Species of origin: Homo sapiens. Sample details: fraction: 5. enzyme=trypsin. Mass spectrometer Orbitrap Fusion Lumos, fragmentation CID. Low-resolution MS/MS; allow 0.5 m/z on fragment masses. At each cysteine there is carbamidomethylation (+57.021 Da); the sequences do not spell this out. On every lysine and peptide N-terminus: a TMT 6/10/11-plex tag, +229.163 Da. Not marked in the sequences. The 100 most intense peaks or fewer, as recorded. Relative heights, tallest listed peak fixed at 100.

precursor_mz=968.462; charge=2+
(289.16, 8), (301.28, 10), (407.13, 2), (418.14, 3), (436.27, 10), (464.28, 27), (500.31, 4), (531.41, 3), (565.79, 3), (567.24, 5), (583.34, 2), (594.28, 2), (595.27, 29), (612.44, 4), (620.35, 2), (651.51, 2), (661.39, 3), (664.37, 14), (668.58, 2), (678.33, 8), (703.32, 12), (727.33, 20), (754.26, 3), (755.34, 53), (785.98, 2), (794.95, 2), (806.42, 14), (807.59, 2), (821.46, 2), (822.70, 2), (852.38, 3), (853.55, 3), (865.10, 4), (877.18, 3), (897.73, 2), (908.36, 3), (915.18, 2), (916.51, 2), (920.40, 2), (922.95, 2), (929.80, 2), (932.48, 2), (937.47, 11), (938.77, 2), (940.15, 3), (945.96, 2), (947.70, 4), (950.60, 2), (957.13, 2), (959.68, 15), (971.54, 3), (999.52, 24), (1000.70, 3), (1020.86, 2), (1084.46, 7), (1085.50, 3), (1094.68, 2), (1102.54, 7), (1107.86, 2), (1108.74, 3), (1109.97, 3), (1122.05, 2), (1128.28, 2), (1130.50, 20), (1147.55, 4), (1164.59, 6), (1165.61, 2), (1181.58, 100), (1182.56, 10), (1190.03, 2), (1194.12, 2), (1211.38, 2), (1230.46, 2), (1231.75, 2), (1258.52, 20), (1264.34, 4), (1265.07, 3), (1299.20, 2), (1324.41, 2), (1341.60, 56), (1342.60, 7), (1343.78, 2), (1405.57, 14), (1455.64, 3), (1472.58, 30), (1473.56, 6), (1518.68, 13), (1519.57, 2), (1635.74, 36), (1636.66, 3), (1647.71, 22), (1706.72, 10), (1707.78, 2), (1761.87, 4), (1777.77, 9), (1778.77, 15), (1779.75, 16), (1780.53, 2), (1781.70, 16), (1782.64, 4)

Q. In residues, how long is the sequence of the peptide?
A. 14 residues in total.

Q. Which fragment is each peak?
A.
y10: 1181.58
y11: 1341.60
b4: 755.34
y13: 1635.74
y12: 1472.58
b3: 595.27
b2: 464.28
b6: 999.52
b11: 1647.71
b7: 1130.50
b8: 1258.52
a4: 727.33
parent-H2O^2+: 959.68
y7: 806.42
b9: 1405.57
b10: 1518.68
y8: 937.47
y10 isotope: 1182.56
a2: 436.27
b1: 301.28
y6: 678.33
y3: 289.16
y11 isotope: 1342.60
y9: 1084.46
a7: 1102.54
y12 isotope: 1473.56
y10-NH3: 1164.59
a3: 567.24
b13: 1761.87
y4: 418.14
y9 isotope: 1085.50
a6: 971.54
y13 isotope: 1636.66
y12-NH3: 1455.64
b5: 852.38
y5: 531.41
y6-NH3: 661.39
b6 isotope: 1000.70
y10-NH3 isotope: 1165.61
b10 isotope: 1519.57
y7 isotope: 807.59
y8-NH3: 920.40

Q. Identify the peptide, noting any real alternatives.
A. AYMCPFMQFIEGGR (firm)